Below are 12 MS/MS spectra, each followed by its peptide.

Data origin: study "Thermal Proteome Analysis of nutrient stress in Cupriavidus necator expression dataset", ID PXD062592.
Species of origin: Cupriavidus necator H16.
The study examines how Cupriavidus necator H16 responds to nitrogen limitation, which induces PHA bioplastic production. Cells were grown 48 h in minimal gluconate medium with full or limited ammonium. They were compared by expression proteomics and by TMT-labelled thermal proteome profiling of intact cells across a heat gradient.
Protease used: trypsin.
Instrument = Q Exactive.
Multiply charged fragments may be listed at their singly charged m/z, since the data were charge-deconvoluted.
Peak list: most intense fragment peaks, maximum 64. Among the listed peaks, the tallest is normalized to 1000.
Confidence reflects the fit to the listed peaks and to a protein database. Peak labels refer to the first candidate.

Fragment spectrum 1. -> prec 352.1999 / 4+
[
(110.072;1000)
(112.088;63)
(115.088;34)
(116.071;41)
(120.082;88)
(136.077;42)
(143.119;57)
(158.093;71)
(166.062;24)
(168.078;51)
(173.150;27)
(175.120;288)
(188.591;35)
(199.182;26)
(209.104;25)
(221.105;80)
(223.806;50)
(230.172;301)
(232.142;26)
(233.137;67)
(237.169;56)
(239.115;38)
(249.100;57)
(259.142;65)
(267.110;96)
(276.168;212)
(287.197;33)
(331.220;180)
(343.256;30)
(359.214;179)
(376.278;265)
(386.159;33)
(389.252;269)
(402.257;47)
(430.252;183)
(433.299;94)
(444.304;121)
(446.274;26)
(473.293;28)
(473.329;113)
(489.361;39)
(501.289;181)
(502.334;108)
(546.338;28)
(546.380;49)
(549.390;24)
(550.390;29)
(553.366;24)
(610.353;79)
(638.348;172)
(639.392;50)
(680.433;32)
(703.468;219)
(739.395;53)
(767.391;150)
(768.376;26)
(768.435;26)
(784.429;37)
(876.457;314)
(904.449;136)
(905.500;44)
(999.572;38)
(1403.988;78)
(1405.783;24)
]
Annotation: 175.120 [y1 +R] | 276.168 [y2 +T] | 389.252 [y3 +L] | 502.334 [y4 +L] | 639.392 [y5 +H] | 768.435 [y6 +E] | 905.500 [y7 +H] | 359.214 [b1 +[+229.1629]-E] | 430.252 [b2 +A] | 501.289 [b3 +A] | 638.348 [b4 +H] | 767.391 [b5 +E] | 904.449 [b6 +H] | 158.093 [y1-NH3] | 259.142 [y2-NH3] | 331.220 [a1] | 402.257 [a2] | 473.293 [a3] | 610.353 [a4] | 739.395 [a5] | 876.457 [a6] | 1405.783 [p] | 209.104 [int AH] | 239.115 [int HE-CO] | 249.100 [int HE-H2O] | 267.110 [int HE] | 110.072 [imm(H)] | 112.088 [imm(R-NH3)] | 230.172 [tag ion]
Leading candidate: [+229.1629]-EAAHEHLLTR
Conf.: 99%
Competing matches: none found
Elemental formula: C58[13C]4H101N18[15N]O18 | Calculated mass: 1404.7677 Da | Precursor error: +2.0 ppm | Matched intensity: 68% | Precursor neutral mass: 1404.770 Da

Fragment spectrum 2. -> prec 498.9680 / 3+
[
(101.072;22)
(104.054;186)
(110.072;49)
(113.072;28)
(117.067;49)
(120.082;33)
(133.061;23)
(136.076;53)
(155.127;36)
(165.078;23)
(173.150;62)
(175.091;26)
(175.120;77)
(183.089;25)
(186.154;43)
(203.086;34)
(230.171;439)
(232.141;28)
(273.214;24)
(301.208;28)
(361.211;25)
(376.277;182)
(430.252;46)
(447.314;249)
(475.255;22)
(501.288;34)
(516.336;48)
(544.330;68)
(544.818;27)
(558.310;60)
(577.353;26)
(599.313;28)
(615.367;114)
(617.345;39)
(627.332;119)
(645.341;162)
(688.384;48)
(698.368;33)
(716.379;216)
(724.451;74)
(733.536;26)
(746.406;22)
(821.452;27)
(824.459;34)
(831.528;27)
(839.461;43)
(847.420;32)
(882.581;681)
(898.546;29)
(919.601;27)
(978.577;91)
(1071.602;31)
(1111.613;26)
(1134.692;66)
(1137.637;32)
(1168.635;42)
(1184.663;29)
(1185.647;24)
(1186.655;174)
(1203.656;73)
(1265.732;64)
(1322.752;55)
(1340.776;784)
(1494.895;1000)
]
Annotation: 376.277 [y1 +K[+229.1629]] | 733.536 [y2 +K[+229.1629]] | 919.601 [y4 +GE] | 1134.692 [y6 +NT] | 361.211 [b1 +[+229.1629]-M] | 475.255 [b2 +N] | 1494.895 [p] | 104.054 [imm(M)] | 230.171 [tag ion]
Leading candidate: [+229.1629]-MNTGEK[+229.1629]K[+229.1629]
Conf.: 90%
Competing matches: none found
Elemental formula: C56[13C]12H118N13[15N]3O18S | Calculated mass: 1493.8844 Da | Precursor error: -1.5 ppm | Matched intensity: 31% | Precursor neutral mass: 1493.882 Da

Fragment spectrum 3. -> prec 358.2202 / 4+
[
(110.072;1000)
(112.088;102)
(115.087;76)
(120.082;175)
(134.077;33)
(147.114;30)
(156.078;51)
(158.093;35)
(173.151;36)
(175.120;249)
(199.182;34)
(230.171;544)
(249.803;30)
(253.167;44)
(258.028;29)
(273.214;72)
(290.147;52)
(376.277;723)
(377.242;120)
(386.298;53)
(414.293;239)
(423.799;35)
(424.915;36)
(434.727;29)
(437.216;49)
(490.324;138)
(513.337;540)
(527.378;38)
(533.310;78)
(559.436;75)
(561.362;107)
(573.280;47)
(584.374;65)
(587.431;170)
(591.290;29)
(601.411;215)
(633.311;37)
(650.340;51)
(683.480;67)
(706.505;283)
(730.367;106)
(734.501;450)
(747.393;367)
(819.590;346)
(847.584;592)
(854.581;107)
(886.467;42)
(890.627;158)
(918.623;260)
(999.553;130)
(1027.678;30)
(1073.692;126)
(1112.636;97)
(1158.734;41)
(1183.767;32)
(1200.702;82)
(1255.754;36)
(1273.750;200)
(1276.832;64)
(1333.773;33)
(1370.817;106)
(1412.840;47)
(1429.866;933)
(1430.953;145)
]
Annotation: 175.120 [y1 +R] | 290.147 [y2 +D] | 437.216 [y3 +F] | 650.340 [y5 +GR] | 747.393 [y6 +P] | 249.803 [y6^3] | 414.293 [b2 +[+229.1629]-AL] | 527.378 [b3 +L] | 683.480 [b4 +R] | 1255.754 [b9] | 158.093 [y1-NH3] | 633.311 [y5-NH3] | 730.367 [y6-NH3] | 886.467 [y7-NH3] | 999.553 [y8-NH3] | 1112.636 [y9-NH3] | 273.214 [a1] | 386.298 [a2] | 1429.866 [p] | 112.088 [imm(R-NH3)] | 120.082 [imm(F)] | 230.171 [tag ion]
Leading candidate: [+229.1629]-ALLRPGRFDR
Conf.: 99%
Competing matches: none found
Elemental formula: C61[13C]4H109N20[15N]O15 | Calculated mass: 1428.8517 Da | Precursor error: +0.0 ppm | Matched intensity: 34% | Precursor neutral mass: 1428.852 Da

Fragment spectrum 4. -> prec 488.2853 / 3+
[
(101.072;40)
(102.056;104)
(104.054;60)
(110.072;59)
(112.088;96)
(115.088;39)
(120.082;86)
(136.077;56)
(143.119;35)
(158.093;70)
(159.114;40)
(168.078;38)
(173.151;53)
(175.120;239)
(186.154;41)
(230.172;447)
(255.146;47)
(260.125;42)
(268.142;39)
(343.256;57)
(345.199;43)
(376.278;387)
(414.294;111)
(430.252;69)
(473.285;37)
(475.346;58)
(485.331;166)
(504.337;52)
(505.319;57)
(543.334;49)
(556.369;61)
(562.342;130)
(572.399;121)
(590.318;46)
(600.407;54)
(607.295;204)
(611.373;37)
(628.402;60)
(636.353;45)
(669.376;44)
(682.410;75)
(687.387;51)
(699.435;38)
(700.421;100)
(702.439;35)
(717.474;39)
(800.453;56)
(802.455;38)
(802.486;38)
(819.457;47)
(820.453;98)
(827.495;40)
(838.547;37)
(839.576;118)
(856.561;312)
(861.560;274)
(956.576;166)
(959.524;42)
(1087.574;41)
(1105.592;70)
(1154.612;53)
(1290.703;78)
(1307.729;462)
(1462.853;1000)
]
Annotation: 376.278 [y1 +K[+229.1629]] | 475.346 [y2 +V] | 572.399 [y3 +P] | 856.561 [y5 +QR] | 345.199 [b1 +[+229.1629]-D] | 607.295 [b3 +FD] | 1087.574 [b7] | 1462.853 [p] | 101.072 [imm(Q)] | 112.088 [imm(R-NH3)] | 120.082 [imm(F)] | 230.172 [tag ion]
Leading candidate: [+229.1629]-DFDQRPVK[+229.1629]
Conf.: 98%
Competing matches: none found
Elemental formula: C60[13C]8H109N15[15N]2O18 | Calculated mass: 1461.8346 Da | Precursor error: -0.3 ppm | Matched intensity: 42% | Precursor neutral mass: 1461.834 Da

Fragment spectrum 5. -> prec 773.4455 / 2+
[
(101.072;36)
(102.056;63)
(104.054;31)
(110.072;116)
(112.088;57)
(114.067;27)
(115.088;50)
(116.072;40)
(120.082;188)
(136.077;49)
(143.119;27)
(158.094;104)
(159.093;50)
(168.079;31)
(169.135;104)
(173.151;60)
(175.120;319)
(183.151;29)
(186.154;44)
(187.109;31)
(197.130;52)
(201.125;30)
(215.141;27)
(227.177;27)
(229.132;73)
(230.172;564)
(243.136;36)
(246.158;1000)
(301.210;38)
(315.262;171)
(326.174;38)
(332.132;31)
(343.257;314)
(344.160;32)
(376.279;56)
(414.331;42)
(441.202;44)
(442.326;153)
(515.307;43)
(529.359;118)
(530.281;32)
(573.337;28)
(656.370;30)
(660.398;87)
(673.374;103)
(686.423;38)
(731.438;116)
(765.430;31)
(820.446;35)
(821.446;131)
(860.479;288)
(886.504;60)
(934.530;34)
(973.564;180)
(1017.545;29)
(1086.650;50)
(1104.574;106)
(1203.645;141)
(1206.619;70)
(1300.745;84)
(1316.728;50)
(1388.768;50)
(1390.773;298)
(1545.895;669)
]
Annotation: 175.120 [y1 +R] | 246.158 [y2 +A] | 573.337 [y5 +LVD] | 686.423 [y6 +L] | 886.504 [y8 +AE] | 1017.545 [y9 +M] | 1104.574 [y10 +S] | 1203.645 [y11 +V] | 343.257 [b1 +[+229.1629]-L] | 442.326 [b2 +V] | 529.359 [b3 +S] | 660.398 [b4 +M] | 731.438 [b5 +A] | 860.479 [b6 +E] | 973.564 [b7 +L] | 1086.650 [b8 +L] | 1300.745 [b10 +VD] | 158.094 [y1-NH3] | 229.132 [y2-NH3] | 344.160 [y3-NH3] | 315.262 [a1] | 414.331 [a2] | 1545.895 [p] | 187.109 [int VS] | 215.141 [int EL-CO] | 227.177 [int LL] | 243.136 [int EL] | 332.132 [int MAE] | 102.056 [imm(E)] | 104.054 [imm(M)] | 112.088 [imm(R-NH3)] | 230.172 [tag ion]
Leading candidate: [+229.1629]-LVSMAELLVDAR
Conf.: 99%
Competing matches: none found
Elemental formula: C65[13C]4H121N16[15N]O20S | Calculated mass: 1544.8799 Da | Precursor error: -2.2 ppm | Matched intensity: 72% | Precursor neutral mass: 1544.876 Da

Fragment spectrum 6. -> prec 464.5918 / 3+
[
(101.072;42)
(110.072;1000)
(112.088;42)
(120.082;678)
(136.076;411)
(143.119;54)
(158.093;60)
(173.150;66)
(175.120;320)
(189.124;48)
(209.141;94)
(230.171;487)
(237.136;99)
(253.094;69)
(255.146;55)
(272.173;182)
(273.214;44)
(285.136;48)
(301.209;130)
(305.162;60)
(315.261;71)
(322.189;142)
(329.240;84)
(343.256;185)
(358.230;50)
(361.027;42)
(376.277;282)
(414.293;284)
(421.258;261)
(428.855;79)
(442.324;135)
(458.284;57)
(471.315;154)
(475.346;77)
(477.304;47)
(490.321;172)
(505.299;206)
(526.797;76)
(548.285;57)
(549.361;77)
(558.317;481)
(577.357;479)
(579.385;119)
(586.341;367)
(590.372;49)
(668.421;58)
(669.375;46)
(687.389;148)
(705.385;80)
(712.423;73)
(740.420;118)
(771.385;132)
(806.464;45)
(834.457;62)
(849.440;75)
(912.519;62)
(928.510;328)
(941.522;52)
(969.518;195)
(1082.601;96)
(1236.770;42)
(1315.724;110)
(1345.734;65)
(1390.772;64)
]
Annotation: 175.120 [y1 +R] | 322.189 [y2 +F] | 421.258 [y3 +V] | 558.317 [y4 +H] | 705.385 [y5 +F] | 343.256 [b1 +[+229.1629]-L] | 471.315 [b2 +Q] | 586.341 [b3 +D] | 687.389 [b4 +T] | 834.457 [b5 +F] | 158.093 [y1-NH3] | 305.162 [y2-NH3] | 669.375 [b4-H2O] | 526.797 [b7-H2O^2] | 315.261 [a1] | 806.464 [a5] | 209.141 [int HV-CO] | 237.136 [int HV] | 285.136 [int FH] | 101.072 [imm(Q)] | 110.072 [imm(H)] | 112.088 [imm(R-NH3)] | 120.082 [imm(F)] | 230.171 [tag ion]
Leading candidate: [+229.1629]-LQDTFHVFR
Conf.: 99%
Competing matches: none found
Elemental formula: C62[13C]4H99N16[15N]O16 | Calculated mass: 1390.7560 Da | Precursor error: -1.8 ppm | Matched intensity: 51% | Precursor neutral mass: 1390.754 Da

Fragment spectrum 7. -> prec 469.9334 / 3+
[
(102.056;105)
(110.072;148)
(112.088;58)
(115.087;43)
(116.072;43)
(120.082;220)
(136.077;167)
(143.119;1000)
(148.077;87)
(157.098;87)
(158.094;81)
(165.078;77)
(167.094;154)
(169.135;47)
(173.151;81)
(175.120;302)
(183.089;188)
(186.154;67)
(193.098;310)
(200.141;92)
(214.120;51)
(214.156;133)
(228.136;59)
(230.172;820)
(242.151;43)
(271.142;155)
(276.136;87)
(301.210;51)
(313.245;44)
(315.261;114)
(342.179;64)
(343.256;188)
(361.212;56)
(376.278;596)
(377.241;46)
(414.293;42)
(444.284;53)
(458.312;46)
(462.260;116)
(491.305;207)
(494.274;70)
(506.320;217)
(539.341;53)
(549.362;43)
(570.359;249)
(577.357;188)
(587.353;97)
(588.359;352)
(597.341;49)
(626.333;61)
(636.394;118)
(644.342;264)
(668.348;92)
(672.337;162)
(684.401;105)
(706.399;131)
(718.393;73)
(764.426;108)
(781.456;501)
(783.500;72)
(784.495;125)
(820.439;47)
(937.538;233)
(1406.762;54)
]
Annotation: 376.278 [y1 +K[+229.1629]] | 491.305 [y2 +D] | 588.359 [y3 +P] | 343.256 [b1 +[+229.1629]-I] | 506.320 [b2 +Y] | 577.357 [b3 +A] | 706.399 [b4 +E] | 820.439 [b5 +N] | 315.261 [a1] | 549.362 [a3] | 102.056 [imm(E)] | 136.077 [imm(Y)] | 230.172 [tag ion]
Leading candidate: [+229.1629]-IYAENPDK[+229.1629]
Conf.: 99%
Competing matches: none found
Elemental formula: C58[13C]8H104N12[15N]2O19 | Calculated mass: 1406.7811 Da | Precursor error: -2.0 ppm | Matched intensity: 32% | Precursor neutral mass: 1406.778 Da

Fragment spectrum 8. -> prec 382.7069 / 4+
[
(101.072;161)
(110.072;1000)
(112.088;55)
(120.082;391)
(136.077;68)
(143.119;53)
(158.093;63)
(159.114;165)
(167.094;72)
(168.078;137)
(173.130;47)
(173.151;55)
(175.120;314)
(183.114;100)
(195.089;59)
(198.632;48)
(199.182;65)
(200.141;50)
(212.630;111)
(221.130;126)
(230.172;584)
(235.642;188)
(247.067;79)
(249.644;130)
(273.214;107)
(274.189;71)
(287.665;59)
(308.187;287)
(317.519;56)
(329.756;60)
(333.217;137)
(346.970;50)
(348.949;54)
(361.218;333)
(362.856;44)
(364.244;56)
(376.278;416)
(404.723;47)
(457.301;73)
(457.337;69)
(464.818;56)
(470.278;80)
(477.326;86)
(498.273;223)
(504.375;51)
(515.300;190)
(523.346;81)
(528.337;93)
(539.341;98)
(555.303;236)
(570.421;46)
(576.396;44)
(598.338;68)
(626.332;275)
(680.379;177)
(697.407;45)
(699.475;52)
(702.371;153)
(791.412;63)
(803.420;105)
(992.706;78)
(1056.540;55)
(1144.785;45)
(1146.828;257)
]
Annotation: 175.120 [y1 +R] | 274.189 [y2 +V] | 249.644 [y4^2 +HS] | 555.303 [y5 +G] | 702.371 [y6 +F] | 803.420 [y7 +T] | 498.273 [b2 +[+229.1629]-MH] | 626.332 [b3 +Q] | 158.093 [y1-NH3] | 404.723 [b5-H2O^2] | 333.217 [a1] | 470.278 [a2] | 598.338 [a3] | 167.094 [int GH-CO] | 195.089 [int GH] | 101.072 [imm(Q)] | 110.072 [imm(H)] | 112.088 [imm(R-NH3)] | 120.082 [imm(F)] | 230.172 [tag ion]
Leading candidate: [+229.1629]-MHQVTFGHSVR
Conf.: 99%
Competing matches: none found
Elemental formula: C64[13C]4H107N20[15N]O17S | Calculated mass: 1526.7979 Da | Precursor error: +0.4 ppm | Matched intensity: 49% | Precursor neutral mass: 1526.798 Da

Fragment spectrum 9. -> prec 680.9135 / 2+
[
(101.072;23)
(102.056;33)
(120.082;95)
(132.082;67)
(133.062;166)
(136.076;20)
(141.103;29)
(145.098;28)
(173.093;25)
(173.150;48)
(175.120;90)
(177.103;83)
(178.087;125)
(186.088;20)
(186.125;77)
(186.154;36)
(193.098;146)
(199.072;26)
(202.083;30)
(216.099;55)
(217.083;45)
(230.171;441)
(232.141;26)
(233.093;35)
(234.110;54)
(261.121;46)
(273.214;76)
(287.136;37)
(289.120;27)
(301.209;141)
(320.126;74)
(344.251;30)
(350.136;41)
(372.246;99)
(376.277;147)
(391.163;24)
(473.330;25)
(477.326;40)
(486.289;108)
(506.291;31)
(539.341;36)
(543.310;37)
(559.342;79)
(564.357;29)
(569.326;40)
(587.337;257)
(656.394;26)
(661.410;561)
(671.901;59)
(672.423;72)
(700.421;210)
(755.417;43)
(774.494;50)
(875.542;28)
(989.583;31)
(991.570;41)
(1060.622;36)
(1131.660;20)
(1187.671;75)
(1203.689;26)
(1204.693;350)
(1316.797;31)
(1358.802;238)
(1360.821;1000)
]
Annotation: 376.277 [y1 +K[+229.1629]] | 477.326 [y2 +T] | 564.357 [y3 +S] | 661.410 [y4 +P] | 774.494 [y5 +I] | 875.542 [y6 +T] | 989.583 [y7 +N] | 1060.622 [y8 +A] | 301.209 [b1 +[+229.1629]-A] | 372.246 [b2 +A] | 486.289 [b3 +N] | 587.337 [b4 +T] | 700.421 [b5 +I] | 569.326 [b4-H2O] | 273.214 [a1] | 344.251 [a2] | 559.342 [a4] | 672.423 [a5] | 1360.821 [p] | 287.136 [int ANT] | 230.171 [tag ion]
Leading candidate: [+229.1629]-AANTIPSTK[+229.1629]
Conf.: 99%
Competing matches: none found
Elemental formula: C54[13C]8H107N13[15N]2O18 | Calculated mass: 1359.8128 Da | Precursor error: -0.2 ppm | Matched intensity: 57% | Precursor neutral mass: 1359.812 Da

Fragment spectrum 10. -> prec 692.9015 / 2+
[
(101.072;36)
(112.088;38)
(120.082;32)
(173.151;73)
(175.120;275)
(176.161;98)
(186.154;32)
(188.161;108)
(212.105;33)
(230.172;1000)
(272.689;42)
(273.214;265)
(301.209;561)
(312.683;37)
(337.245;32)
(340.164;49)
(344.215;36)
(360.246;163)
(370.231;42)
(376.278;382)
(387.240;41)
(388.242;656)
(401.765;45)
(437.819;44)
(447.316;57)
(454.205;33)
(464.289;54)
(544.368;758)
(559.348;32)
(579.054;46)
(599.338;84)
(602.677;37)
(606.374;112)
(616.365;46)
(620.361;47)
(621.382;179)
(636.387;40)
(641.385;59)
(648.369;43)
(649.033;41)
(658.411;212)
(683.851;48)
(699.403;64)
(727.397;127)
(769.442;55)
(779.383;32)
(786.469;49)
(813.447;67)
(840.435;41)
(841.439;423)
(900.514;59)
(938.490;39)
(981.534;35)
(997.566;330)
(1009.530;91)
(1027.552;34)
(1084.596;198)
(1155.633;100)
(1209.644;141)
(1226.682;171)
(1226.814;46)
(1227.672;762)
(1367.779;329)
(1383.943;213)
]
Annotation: 376.278 [y1 +K[+229.1629]] | 447.316 [y2 +A] | 544.368 [y3 +P] | 658.411 [y4 +N] | 786.469 [y5 +Q] | 900.514 [y6 +N] | 997.566 [y7 +P] | 1084.596 [y8 +S] | 301.209 [b1 +[+229.1629]-A] | 388.242 [b2 +S] | 599.338 [b4 +PN] | 727.397 [b5 +Q] | 841.439 [b6 +N] | 938.490 [b7 +P] | 1009.530 [b8 +A] | 641.385 [y4-NH3] | 769.442 [y5-NH3] | 370.231 [b2-H2O] | 273.214 [a1] | 360.246 [a2] | 699.403 [a5] | 813.447 [a6] | 981.534 [a8] | 212.105 [int PN] | 340.164 [int PNQ] | 454.205 [int PNQN] | 101.072 [imm(Q)] | 230.172 [tag ion]
Leading candidate: [+229.1629]-ASPNQNPAK[+229.1629]
Conf.: 99%
Competing matches: none found
Elemental formula: C54[13C]8H103N15[15N]2O18 | Calculated mass: 1383.7876 Da | Precursor error: +0.6 ppm | Matched intensity: 63% | Precursor neutral mass: 1383.788 Da

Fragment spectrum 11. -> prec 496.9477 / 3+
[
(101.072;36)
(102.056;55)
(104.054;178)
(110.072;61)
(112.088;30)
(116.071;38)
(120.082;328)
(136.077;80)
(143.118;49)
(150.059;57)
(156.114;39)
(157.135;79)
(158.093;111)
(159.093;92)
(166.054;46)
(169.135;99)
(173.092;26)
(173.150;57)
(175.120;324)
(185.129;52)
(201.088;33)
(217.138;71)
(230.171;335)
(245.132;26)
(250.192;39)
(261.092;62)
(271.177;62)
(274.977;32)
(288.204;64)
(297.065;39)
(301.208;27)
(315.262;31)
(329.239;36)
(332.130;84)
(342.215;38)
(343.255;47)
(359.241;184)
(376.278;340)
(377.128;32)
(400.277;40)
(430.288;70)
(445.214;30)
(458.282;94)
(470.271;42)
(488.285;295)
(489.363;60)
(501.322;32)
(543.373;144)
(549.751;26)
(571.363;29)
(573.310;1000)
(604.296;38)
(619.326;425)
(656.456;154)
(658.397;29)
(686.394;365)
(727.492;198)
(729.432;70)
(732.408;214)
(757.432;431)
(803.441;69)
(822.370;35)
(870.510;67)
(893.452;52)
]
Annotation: 175.120 [y1 +R] | 288.204 [y2 +L] | 359.241 [y3 +A] | 488.285 [y4 +E] | 619.326 [y5 +M] | 732.408 [y6 +L] | 803.441 [y7 +A] | 343.255 [b1 +[+229.1629]-L] | 458.282 [b2 +D] | 573.310 [b3 +D] | 686.394 [b4 +L] | 757.432 [b5 +A] | 870.510 [b6 +L] | 158.093 [y1-NH3] | 271.177 [y2-NH3] | 342.215 [y3-NH3] | 470.271 [y4-H2O] | 315.262 [a1] | 430.288 [a2] | 658.397 [a4] | 729.432 [a5] | 157.135 [int LA-CO] | 173.092 [int EA-CO] | 185.129 [int LA] | 201.088 [int EA] | 217.138 [int LM-CO] | 245.132 [int LM] | 261.092 [int ME] | 332.130 [int MEA] | 445.214 [int ALME] | 102.056 [imm(E)] | 104.054 [imm(M)] | 112.088 [imm(R-NH3)] | 230.171 [tag ion]
Leading candidate: [+229.1629]-LDDLALMEALR
Conf.: 99%
Competing matches: none found
Elemental formula: C62[13C]4H114N15[15N]O20S | Calculated mass: 1487.8221 Da | Precursor error: -0.5 ppm | Matched intensity: 69% | Precursor neutral mass: 1487.821 Da

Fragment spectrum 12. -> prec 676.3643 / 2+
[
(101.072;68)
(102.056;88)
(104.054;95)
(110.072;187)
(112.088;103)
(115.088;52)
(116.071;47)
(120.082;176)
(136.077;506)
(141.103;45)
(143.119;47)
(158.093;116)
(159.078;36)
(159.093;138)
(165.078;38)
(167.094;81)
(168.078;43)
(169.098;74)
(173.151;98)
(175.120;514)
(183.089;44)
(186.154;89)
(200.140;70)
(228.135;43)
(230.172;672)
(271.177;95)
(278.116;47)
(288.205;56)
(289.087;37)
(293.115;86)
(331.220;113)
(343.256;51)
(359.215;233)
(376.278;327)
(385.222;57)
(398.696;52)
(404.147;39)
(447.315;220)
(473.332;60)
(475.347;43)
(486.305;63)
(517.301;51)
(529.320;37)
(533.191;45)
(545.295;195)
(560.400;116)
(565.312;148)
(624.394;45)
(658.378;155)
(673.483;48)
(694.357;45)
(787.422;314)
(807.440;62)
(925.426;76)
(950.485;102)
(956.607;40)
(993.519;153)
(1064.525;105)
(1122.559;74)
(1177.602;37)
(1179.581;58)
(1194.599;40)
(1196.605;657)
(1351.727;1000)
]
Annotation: 175.120 [y1 +R] | 288.205 [y2 +I] | 565.312 [y4 +YN] | 694.357 [y5 +E] | 807.440 [y6 +I] | 993.519 [y7 +W] | 359.215 [b1 +[+229.1629]-E] | 545.295 [b2 +W] | 658.378 [b3 +I] | 787.422 [b4 +E] | 950.485 [b5 +Y] | 1064.525 [b6 +N] | 158.093 [y1-NH3] | 271.177 [y2-NH3] | 385.222 [y3-NH3] | 331.220 [a1] | 517.301 [a2] | 1351.727 [p] | 102.056 [imm(E)] | 112.088 [imm(R-NH3)] | 136.077 [imm(Y)] | 159.093 [imm(W)] | 230.172 [tag ion]
Leading candidate: [+229.1629]-EWIEYNIR
Conf.: 99%
Competing matches: none found
Elemental formula: C60[13C]4H95N14[15N]O17 | Calculated mass: 1350.7135 Da | Precursor error: +0.4 ppm | Matched intensity: 58% | Precursor neutral mass: 1350.714 Da